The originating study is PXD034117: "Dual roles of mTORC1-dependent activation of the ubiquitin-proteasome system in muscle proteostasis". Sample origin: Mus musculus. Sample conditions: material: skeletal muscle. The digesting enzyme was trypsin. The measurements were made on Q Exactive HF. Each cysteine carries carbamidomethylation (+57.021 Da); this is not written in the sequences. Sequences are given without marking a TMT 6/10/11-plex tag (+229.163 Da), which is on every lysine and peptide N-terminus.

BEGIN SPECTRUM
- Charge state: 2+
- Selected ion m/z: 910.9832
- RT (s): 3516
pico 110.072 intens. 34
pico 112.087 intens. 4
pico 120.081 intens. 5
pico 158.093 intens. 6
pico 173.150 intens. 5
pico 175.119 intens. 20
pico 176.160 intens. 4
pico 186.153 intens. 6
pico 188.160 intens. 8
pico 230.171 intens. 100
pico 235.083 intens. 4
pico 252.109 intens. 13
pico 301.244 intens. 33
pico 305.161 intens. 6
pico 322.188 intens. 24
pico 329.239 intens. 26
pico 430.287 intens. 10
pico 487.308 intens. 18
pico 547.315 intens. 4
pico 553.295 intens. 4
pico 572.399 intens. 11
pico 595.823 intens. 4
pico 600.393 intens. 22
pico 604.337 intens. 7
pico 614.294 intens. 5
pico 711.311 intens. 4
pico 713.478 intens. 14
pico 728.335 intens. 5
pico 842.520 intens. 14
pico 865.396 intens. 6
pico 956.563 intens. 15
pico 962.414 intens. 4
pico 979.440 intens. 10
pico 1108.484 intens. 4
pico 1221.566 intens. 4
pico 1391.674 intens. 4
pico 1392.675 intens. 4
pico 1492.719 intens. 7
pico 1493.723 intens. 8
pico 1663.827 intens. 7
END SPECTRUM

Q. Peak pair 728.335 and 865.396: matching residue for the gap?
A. Here the gap is 137.061, a match for histidine (H) with its residue mass of 137.059.

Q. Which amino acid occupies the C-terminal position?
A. Arginine [R].

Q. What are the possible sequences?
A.
* VTGLLENHNYEFR 99%

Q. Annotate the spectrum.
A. 110.072 imm H, 112.087 imm R-NH3, 120.081 imm F, 158.093 y1-NH3, 175.119 y1, 230.171 cleaved tag, 252.109 int(NH), 301.244 a1, 305.161 y2-NH3, 322.188 y2, 329.239 b1, 430.287 b2, 487.308 b3, 547.315 b8²⁺, 572.399 a4, 595.823 b9-NH3²⁺, 600.393 b4, 604.337 b9²⁺, 614.294 y4, 711.311 y5-NH3, 713.478 b5, 728.335 y5, 842.520 b6, 865.396 y6, 956.563 b7, 962.414 y7-NH3, 979.440 y7, 1108.484 y8, 1221.566 y9, 1391.674 y11, 1392.675 y11 M+1, 1492.719 y12, 1493.723 y12 M+1

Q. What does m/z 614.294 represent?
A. For m/z 614.294, the assignment is y4: the last 4 residues (YEFR), charge 1+.

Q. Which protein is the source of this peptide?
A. Titin (Ttn, A2ASS6), residues 24587 to 24599.